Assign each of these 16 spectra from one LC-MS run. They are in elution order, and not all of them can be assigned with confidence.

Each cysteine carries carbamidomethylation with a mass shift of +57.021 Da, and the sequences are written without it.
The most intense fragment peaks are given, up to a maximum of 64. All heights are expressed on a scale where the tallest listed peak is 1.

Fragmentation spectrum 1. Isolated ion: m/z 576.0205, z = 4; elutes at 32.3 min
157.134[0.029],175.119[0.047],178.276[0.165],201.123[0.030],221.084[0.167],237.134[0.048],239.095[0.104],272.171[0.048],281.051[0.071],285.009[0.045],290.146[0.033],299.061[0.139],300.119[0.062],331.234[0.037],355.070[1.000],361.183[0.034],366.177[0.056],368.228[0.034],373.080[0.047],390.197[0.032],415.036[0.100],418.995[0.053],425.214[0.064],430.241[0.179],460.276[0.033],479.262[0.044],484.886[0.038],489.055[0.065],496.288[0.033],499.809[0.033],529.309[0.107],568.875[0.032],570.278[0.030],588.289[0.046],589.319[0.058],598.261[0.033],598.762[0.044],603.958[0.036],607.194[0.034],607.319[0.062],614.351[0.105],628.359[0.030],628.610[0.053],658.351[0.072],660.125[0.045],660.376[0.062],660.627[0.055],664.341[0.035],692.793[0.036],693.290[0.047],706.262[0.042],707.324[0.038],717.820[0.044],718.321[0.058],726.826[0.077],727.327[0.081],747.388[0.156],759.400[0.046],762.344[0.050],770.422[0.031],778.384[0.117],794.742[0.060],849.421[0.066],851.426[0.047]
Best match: VHELQGNAPSDPDAVSAEEALK with an aluminium ion in place of three protons (+23.958 Da); the site is not settled
Match confidence: good
Identified fragments:
y3 +ALK 331.234
y4 +E 460.276
y5 +E 589.319
y7 +SA 747.388
y14++ 726.826
y15++ +A 762.344
b2 +VH 237.134
b3 +E 366.177
b4 +L 479.262
b5 +Q 607.319
b6 +G 664.341
b7 +N 778.384
b8 +A 849.421
b8++ 425.214
b13++ 692.793
y14-H2O++ 717.820
internal PSD 300.119
internal PSDPD[Cation:Al]A 607.194
b13++ M+1 693.290
y14-H2O++ M+1 718.321
y14++ M+1 727.327

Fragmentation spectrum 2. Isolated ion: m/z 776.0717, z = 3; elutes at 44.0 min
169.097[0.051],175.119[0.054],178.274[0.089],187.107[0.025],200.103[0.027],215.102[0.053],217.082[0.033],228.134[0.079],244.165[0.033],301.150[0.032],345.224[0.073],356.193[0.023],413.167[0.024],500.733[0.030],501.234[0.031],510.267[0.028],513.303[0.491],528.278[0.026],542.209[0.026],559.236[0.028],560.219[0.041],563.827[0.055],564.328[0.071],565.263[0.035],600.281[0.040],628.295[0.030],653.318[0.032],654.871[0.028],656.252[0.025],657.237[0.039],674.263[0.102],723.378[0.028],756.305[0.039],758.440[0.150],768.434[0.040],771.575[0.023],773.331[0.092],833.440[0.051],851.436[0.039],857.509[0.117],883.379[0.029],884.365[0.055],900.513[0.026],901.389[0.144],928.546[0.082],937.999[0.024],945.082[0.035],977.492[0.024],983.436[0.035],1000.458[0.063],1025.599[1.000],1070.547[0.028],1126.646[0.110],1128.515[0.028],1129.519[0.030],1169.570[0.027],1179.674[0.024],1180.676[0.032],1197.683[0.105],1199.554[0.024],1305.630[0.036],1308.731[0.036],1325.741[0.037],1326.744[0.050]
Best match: none found

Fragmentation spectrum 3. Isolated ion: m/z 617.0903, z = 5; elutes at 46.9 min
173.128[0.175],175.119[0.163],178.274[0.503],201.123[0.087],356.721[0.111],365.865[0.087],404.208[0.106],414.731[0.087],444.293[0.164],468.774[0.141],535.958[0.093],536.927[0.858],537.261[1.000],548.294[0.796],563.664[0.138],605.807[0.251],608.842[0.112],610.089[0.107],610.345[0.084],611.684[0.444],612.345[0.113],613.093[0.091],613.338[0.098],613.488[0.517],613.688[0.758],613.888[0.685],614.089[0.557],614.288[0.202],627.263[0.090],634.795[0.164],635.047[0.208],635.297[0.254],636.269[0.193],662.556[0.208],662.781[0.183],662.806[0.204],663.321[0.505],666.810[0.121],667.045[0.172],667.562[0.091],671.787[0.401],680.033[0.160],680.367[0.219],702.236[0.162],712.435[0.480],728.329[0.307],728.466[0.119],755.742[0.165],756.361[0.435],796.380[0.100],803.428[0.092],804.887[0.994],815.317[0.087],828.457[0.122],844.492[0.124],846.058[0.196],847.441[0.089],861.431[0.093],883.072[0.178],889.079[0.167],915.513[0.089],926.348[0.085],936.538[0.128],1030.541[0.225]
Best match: QAAFQMQMHESALPWDDHRPQVTW[Oxidation]R
Match confidence: speculative
Close rivals: QAAFQMQMHESALPWDDH[Oxidation]RPQVTWR, speculative
Same sequence; the site is what is uncertain.
Identified fragments, assuming the first:
y1 +R 175.119
y8++ 548.294
y8+++ 365.865
y9++ +D 605.807
y9+++ 404.208
y10++ +D 663.321
y11++ +W 756.361
y12++ +P 804.887
y12+++ 536.927
y13++ +L 861.431
y20+++ 846.058
y12-NH3++ 796.380
b11-H2O++ 636.269
b12-H2O++ 671.787
b13-H2O++ 728.329
p-H2O^5 613.488
p-NH3^5 613.688
internal VT-CO 173.128
internal VT 201.123
y12+++ M+1 537.261
p-NH3^5 M+1 613.888
p-NH3^5 M+2 614.089
p-NH3^5 M+3 614.288

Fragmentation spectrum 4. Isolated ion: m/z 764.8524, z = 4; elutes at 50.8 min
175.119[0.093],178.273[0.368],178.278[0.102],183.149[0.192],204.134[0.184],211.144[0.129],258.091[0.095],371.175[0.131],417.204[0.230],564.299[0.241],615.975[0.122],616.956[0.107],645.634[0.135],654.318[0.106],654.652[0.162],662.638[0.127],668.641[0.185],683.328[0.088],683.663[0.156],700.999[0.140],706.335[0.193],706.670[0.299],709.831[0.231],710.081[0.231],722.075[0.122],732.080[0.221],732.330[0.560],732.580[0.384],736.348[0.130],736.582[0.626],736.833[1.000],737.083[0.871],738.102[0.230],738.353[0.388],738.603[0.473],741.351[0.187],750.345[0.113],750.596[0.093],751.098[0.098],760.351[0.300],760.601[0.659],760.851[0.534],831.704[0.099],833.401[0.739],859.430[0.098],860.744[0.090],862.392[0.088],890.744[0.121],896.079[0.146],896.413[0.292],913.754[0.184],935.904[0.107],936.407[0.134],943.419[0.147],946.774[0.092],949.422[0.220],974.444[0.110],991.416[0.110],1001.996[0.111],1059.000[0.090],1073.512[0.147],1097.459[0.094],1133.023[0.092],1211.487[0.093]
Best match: unidentified

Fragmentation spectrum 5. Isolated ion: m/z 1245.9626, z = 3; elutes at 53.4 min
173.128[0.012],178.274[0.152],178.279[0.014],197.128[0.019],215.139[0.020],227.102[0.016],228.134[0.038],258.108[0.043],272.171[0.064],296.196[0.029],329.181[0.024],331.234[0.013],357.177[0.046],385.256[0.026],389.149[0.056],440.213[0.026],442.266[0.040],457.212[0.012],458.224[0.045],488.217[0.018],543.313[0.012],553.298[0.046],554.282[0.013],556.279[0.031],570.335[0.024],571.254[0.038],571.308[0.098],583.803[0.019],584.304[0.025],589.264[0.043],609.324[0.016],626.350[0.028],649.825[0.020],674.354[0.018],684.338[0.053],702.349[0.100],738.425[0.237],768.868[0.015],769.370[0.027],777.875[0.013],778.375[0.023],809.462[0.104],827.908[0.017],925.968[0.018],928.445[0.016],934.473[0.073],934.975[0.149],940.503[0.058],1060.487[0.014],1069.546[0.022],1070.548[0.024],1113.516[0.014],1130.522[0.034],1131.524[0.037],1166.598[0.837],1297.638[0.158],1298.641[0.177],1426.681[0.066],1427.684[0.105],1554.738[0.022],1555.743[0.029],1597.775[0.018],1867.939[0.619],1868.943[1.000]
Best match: none found

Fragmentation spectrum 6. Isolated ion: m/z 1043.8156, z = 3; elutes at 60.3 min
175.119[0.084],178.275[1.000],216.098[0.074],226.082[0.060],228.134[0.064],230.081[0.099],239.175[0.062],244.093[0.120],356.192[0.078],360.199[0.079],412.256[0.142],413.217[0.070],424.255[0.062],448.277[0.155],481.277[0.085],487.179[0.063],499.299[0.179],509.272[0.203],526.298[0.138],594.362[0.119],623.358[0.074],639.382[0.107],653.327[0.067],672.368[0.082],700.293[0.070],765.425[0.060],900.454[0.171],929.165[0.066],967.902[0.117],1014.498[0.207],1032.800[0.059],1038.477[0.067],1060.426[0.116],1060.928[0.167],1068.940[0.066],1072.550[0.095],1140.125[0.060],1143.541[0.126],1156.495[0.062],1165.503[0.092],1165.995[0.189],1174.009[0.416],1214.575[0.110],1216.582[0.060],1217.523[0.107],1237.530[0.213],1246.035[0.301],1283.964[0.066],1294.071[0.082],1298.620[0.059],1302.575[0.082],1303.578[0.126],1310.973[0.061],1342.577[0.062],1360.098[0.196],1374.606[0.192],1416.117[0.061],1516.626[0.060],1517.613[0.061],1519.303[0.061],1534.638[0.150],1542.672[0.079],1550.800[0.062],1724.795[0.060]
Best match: IGIQNLGSPLW[Oxidation]GDDICCAENGGNSHSLTK
Match confidence: fair
Identified fragments:
y4 448.277
y6 +SH 672.368
y9 +GGN 900.454
y10 +N 1014.498
y11 +E 1143.541
y12 +A 1214.575
y13 +C 1374.606
y14 +C 1534.638
y18++ 967.902
y19++ +W[Oxidation] 1068.940
y21++ +PL 1174.009
y22++ +S 1217.523
y23++ +G 1246.035
y24++ +L 1302.575
b4 412.256
b5 +N 526.298
b6 +L 639.382
y8-H2O++ 413.217
y14-H2O 1516.626
y14-NH3 1517.613
y19-NH3++ 1060.426
y21-NH3++ 1165.503
y23-NH3++ 1237.530
y24-NH3++ 1294.071
b5-NH3 509.272
b8-H2O 765.425
internal EN-CO 216.098
internal EN-H2O 226.082
internal NL 228.134
internal EN 244.093
internal IQN 356.192
internal PLW[Oxidation]GDD 700.293
y19-NH3++ M+1 1060.928
y21-NH3++ M+1 1165.995

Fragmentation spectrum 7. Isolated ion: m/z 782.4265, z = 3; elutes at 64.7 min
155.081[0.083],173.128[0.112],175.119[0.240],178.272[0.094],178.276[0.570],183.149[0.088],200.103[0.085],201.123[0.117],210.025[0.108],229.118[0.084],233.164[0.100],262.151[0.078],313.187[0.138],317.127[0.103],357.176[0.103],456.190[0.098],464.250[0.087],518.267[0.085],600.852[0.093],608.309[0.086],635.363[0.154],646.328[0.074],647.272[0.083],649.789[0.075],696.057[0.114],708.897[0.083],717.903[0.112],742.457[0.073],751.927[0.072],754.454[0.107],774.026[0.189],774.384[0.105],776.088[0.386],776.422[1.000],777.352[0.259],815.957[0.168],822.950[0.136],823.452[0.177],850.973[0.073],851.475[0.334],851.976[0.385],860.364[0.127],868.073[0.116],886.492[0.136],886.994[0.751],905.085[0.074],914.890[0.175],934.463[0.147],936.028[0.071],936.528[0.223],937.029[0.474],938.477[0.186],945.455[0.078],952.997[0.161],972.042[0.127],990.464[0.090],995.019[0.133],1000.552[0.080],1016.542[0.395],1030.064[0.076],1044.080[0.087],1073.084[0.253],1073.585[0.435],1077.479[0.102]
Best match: no reliable match

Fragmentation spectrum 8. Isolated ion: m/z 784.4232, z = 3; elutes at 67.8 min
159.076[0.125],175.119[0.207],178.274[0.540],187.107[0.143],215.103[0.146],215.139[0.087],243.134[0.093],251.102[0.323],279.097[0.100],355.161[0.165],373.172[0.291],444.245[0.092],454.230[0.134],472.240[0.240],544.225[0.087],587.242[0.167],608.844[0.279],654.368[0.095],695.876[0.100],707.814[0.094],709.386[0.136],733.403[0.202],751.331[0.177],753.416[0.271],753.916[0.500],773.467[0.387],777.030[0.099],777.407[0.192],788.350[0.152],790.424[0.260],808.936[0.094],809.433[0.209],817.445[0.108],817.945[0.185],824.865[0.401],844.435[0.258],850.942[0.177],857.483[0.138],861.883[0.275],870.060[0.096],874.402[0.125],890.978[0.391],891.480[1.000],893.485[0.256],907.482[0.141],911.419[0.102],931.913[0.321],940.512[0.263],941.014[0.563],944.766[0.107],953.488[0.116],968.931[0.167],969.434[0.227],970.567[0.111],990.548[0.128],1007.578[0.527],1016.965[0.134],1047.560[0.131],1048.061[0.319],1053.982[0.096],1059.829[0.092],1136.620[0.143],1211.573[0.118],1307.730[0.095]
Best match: SAVDVVFQAQK[Acetyl]EPHPLQFLR
Match confidence: good
Identified fragments:
y1 +R 175.119
y6 773.467
y8 +PH 1007.578
y9 +E 1136.620
y12++ +AQK[Acetyl] 753.416
y13++ +Q 817.445
y14++ +F 890.978
y15++ +V 940.512
y17++ +DV 1047.560
b2 +SA 159.076
b4 +VD 373.172
b5 +V 472.240
y8-NH3 990.548
y11-NH3++ 709.386
y13-NH3++ 808.936
b4-H2O 355.161
b5-H2O 454.230
a5 444.245
y13++ M+1 817.945
y15++ M+1 941.014
y17++ M+1 1048.061

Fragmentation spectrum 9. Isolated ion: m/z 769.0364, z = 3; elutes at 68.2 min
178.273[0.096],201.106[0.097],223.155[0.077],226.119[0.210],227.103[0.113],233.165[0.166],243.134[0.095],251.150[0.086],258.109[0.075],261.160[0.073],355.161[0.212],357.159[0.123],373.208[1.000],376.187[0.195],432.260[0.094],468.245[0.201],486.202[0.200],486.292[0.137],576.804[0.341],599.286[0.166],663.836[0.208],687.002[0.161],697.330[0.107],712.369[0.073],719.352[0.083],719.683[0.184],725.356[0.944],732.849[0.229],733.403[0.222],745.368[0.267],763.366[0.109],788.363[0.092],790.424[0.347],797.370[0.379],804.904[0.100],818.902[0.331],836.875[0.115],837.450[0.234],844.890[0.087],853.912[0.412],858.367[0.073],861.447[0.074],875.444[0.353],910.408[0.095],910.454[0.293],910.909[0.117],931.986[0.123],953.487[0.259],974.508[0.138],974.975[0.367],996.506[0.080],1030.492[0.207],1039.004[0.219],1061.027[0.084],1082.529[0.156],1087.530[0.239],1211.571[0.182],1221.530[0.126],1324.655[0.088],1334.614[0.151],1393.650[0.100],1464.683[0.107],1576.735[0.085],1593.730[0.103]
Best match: MPQELIEASNW[Dioxidation]HGFFLPEK
Match confidence: good
Identified fragments:
y3 +PEK 373.208
y4 +L 486.292
y7 +GFF 837.450
y8 +H 974.508
y11 +SNW[Dioxidation] 1393.650
y11++ 697.330
y12 +A 1464.683
y12++ 732.849
y13 +E 1593.730
y13++ 797.370
y14++ +I 853.912
y15++ +L 910.454
y16++ +E 974.975
y17++ +Q 1039.004
y18++ +P 1087.530
y18+++ 725.356
b3 +MPQ 357.159
b4 +E 486.202
b5 +L 599.286
b6 +I 712.369
b14++ 836.875
b15++ +F 910.408
y13-H2O++ 788.363
y17-NH3++ 1030.492
a2 201.106
p-NH3+++ 763.366
internal PQ 226.119
internal PE 227.103
internal FL-CO 233.165
internal EL 243.134
internal QE 258.109
internal FL 261.160
internal PQE 355.161
internal PQEL 468.245
b15++ M+1 910.909

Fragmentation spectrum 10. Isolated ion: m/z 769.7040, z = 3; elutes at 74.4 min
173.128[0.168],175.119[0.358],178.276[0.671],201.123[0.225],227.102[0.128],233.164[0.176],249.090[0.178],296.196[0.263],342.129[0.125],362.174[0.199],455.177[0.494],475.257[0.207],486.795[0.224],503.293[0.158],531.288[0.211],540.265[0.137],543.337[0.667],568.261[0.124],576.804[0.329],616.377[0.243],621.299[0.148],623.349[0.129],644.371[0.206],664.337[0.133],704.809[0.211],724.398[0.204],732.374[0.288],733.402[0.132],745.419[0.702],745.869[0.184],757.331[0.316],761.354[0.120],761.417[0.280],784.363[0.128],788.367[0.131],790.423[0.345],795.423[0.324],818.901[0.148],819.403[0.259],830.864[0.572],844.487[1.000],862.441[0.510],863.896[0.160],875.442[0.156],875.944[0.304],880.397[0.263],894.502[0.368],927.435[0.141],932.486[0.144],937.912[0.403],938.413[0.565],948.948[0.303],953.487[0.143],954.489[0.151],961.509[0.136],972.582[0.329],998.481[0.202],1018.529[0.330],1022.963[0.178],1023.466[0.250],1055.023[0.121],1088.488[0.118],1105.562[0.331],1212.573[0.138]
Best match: TM[Oxidation]ILWAPDEESGVW[Dioxidation]LEQVR
Match confidence: good
Identified fragments:
y1 +R 175.119
y4 +EQV 531.288
y5 +L 644.371
y6 +W[Dioxidation] 862.441
y7 +V 961.509
y8 +G 1018.529
y9 +S 1105.562
y13++ 788.367
b2 +TM[Oxidation] 249.090
b3 +I 362.174
b4 +L 475.257
b6 +WA 732.374

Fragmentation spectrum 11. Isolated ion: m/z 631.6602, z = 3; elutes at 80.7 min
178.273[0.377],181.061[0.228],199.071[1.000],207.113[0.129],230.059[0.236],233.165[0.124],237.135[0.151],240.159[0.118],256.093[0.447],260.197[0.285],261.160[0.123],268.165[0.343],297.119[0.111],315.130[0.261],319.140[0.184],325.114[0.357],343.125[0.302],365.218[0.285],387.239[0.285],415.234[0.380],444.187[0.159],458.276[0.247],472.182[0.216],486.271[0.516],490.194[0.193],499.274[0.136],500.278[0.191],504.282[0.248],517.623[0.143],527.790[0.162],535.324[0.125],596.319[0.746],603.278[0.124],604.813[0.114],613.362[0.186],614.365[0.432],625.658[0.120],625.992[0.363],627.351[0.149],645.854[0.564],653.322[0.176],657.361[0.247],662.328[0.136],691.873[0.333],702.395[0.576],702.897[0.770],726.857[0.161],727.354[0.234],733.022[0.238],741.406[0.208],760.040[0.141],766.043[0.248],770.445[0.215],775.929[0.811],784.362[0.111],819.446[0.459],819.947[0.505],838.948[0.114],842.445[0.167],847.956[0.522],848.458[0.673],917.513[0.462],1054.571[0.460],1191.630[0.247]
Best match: T[Dehydrated]DGSFLVHHFLSFYLK
Match confidence: tentative
Close rivals: TD[Dehydrated]GSFLVHHFLSFYLK, tentative
Same sequence; the site is what is uncertain.
Identified fragments, assuming the first:
y2 +LK 260.197
y5 +SFY 657.361
y6 +L 770.445
y7 +F 917.513
y8 +H 1054.571
y8++ 527.790
y9 +H 1191.630
y9++ 596.319
y10++ +V 645.854
y11++ +L 702.395
y12++ +F 775.929
y13++ +S 819.446
y14++ +G 847.956
b2 +T[Dehydrated]D 199.071
b3 +G 256.093
b4 +S 343.125
b5 +F 490.194
b6 +L 603.278
b12++ 662.328
y14-H2O++ 838.948
b2-H2O 181.061
b4-H2O 325.114
b5-H2O 472.182
b12-H2O++ 653.322
b13-H2O++ 726.857
a4 315.130
p-H2O+++ 625.658
p-NH3+++ 625.992
internal FL-CO 233.165
internal VH 237.135
internal FL 261.160
y11++ M+1 702.897
b13-H2O++ M+1 727.354
y13++ M+1 819.947
y14++ M+1 848.458

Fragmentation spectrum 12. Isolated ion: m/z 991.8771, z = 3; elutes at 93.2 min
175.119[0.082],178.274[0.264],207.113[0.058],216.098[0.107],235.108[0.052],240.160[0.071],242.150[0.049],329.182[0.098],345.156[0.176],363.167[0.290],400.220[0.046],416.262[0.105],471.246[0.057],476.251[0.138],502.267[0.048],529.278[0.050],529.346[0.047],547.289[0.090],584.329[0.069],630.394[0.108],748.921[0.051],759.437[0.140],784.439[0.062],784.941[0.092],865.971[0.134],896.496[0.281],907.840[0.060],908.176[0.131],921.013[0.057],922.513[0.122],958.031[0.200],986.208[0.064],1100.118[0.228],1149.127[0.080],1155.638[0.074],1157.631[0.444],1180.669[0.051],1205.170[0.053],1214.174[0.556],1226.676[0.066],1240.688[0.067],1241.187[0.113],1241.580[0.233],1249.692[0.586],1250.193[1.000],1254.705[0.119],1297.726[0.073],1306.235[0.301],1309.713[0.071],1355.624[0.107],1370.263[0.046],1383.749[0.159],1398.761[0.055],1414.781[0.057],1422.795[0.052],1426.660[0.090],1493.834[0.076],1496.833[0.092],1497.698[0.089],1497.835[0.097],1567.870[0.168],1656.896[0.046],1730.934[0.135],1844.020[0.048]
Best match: none found

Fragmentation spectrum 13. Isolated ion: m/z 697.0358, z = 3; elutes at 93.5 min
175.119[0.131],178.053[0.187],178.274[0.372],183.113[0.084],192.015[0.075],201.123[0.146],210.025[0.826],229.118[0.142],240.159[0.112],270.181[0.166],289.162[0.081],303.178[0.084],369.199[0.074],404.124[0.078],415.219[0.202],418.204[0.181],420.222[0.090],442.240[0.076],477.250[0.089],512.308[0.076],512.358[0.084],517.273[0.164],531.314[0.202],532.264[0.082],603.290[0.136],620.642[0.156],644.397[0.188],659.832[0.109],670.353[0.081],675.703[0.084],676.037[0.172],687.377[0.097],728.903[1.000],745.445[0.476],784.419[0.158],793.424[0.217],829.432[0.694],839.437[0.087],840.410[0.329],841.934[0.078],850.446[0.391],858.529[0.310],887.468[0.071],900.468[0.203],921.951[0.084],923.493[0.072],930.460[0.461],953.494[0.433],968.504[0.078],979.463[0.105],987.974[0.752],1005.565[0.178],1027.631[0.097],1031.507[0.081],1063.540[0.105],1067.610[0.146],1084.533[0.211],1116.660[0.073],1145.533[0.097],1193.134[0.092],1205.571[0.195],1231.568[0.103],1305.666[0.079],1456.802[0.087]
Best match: unassigned

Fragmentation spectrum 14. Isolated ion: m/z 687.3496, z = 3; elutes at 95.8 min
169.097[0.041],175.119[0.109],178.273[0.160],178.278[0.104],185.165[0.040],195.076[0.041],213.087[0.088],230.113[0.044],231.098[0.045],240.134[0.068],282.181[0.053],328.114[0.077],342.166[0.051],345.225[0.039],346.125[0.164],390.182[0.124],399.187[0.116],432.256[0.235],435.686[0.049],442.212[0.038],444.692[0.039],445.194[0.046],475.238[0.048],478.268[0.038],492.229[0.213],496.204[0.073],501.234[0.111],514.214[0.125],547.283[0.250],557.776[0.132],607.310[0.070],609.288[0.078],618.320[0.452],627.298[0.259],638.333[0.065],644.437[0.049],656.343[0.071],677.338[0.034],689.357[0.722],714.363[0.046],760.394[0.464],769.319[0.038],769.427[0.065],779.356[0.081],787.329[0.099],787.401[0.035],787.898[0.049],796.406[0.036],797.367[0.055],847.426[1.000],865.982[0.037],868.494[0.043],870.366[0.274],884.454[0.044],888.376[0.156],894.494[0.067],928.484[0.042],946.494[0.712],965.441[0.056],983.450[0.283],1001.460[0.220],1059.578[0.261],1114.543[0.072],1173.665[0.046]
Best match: [Acetyl]-TSDPALCTLIVSAAADSAVR
Match confidence: fair
Identified fragments:
y1 +R 175.119
y3 +AV 345.225
y4 +S 432.256
y5 +D 547.283
y6 +A 618.320
y7 +A 689.357
y8 +A 760.394
y9 +S 847.426
y10 +V 946.494
y11 +I 1059.578
b2 +[Acetyl]-TS 231.098
b3 +D 346.125
b5 +PA 514.214
b6 +L 627.298
b7 +C 787.329
b8 +T 888.376
b9 +L 1001.460
b10 +I 1114.543
y10-H2O 928.484
b2-H2O 213.087
b3-H2O 328.114
b5-H2O 496.204
b6-H2O 609.288
b7-H2O 769.319
b8-H2O 870.366
b9-H2O 983.450
internal PA 169.097
internal SAA 230.113
internal PAL 282.181
internal PALC 442.212
internal PALCTL 656.343

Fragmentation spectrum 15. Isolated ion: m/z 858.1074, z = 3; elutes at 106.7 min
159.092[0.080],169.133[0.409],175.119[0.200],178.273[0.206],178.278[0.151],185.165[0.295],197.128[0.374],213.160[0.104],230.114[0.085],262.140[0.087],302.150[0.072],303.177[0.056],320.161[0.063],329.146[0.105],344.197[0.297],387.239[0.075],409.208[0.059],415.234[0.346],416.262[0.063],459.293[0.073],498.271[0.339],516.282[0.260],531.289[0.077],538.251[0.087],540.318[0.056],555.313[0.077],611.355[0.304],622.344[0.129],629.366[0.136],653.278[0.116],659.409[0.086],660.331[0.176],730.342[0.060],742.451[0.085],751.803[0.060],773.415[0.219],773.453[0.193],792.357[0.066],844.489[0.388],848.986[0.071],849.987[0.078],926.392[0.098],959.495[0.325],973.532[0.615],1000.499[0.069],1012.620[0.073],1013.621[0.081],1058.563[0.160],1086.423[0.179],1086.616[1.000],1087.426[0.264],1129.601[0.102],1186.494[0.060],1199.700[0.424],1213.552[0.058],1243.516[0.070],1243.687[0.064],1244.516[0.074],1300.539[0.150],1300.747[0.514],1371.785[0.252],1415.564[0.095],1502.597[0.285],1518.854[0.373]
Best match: VNDLLW[Oxidation]NADSSVLAVWLEDLQR
Match confidence: fair
Identified fragments:
y1 +R 175.119
y2 +Q 303.177
y3 +L 416.262
y4 +D 531.289
y5 +E 660.331
y6 +L 773.415
y7 +W 959.495
y8 +V 1058.563
y9 +A 1129.601
b3 +VND 329.146
b5 +LL 555.313
y17-H2O++ 1000.499
b11-H2O 1213.552
immonium W 159.092

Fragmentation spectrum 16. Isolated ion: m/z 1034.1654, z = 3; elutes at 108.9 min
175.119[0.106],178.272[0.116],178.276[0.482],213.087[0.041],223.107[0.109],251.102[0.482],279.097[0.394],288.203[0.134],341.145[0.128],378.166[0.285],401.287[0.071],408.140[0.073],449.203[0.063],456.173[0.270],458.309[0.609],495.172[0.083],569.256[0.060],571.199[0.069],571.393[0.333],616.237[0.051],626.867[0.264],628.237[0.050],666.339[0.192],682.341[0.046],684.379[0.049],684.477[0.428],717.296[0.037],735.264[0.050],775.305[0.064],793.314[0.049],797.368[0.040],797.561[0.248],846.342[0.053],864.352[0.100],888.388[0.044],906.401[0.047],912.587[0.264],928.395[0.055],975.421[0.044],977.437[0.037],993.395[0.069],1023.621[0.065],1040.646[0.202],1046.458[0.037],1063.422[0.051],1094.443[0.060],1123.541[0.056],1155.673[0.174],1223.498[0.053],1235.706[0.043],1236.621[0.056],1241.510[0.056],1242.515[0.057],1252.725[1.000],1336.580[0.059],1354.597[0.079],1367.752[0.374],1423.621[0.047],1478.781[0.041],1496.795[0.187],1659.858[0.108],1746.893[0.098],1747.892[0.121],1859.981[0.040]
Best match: DYVAN[Deamidated]GGWETFLSYEDPDQDILIGLLR
Match confidence: good
Identified fragments:
y1 +R 175.119
y2 +L 288.203
y3 +L 401.287
y4 +G 458.309
y5 +I 571.393
y6 +L 684.477
y7 +I 797.561
y8 +D 912.587
y9 +Q 1040.646
y10 +D 1155.673
y11 +P 1252.725
y11++ 626.867
y12 +D 1367.752
y12++ 684.379
y13 +E 1496.795
y14 +Y 1659.858
y15 +S 1746.893
y16 +L 1859.981
b2 +DY 279.097
b3 +V 378.166
b4 +A 449.203
b8 864.352
b9 +E 993.395
b10 +T 1094.443
b11 +F 1241.510
b12 +L 1354.597
y9-NH3 1023.621
y11-NH3 1235.706
y13-H2O 1478.781
b8-H2O 846.342
b11-H2O 1223.498
b12-H2O 1336.580
b13-H2O 1423.621
a2 251.102
internal DP 213.087
internal PDQ 341.145
internal YED 408.140
internal DPDQ 456.173
internal SYED 495.172
internal PDQDI 569.256
internal PDQDIL 682.341
b11 M+1 1242.515
y15 M+1 1747.892

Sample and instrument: Peptides were generated by digestion with trypsin. Acquired on Orbitrap Fusion Lumos.